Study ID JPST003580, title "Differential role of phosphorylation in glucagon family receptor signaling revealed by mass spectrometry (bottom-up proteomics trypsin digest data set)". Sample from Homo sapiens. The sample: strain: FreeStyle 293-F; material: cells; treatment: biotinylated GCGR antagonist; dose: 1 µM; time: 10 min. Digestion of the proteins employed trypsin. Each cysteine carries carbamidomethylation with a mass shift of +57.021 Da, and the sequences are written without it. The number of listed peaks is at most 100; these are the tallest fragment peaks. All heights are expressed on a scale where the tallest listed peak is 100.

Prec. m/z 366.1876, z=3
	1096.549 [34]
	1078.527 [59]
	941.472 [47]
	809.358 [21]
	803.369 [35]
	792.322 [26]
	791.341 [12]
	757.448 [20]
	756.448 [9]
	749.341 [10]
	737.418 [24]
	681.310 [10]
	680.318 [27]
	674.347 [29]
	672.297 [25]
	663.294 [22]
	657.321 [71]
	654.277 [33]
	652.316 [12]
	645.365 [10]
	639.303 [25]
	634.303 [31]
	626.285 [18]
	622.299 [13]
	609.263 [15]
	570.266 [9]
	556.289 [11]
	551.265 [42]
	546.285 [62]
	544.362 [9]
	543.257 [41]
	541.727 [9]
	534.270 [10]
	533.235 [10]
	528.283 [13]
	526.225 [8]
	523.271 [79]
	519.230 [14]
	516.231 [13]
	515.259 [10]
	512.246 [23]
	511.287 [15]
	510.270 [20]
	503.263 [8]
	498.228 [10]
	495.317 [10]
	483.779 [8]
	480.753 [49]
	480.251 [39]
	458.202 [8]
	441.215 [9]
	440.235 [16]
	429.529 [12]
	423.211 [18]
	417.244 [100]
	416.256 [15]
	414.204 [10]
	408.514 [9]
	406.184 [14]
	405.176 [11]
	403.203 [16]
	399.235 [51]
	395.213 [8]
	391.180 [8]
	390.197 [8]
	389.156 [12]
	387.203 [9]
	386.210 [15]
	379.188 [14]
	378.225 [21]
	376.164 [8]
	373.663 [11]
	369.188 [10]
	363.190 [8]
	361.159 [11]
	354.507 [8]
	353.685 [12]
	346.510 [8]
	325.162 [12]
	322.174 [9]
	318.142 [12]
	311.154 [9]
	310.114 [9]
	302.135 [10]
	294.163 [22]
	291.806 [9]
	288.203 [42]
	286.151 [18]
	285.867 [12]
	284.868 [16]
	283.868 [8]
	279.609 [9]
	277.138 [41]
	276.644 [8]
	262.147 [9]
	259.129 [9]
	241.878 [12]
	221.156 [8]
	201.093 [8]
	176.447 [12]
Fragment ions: y_2 +LR 288.203 | y_3 +E 417.244 | y_4 +E 546.285 | y_5 +Q 674.347 | y_7++ +RE 480.251 | b_2 +HR 294.163 | b_3 +E 423.211 | b_4 +Q 551.265 | b_5 +E 680.318 | b_6 +E 809.358 | b_6++ 405.176 | y_3-H2O 399.235 | y_4-H2O 528.283 | y_5-NH3 657.321 | y_7-H2O 941.472 | b_2-NH3 277.138 | b_3-NH3 406.184 | b_5-NH3 663.294 | b_6-H2O 791.341 | b_6-NH3 792.322 | a_3 395.213 | a_4 523.271 | a_5 652.316 | precursor 1096.549
Candidate peptides:
#1 HREQEELR [99%]
Elemental formula: C44H73N17O16
Mass error: -1.0 ppm
Explained intensity: 44%
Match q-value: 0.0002
Protein's organism: Homo sapiens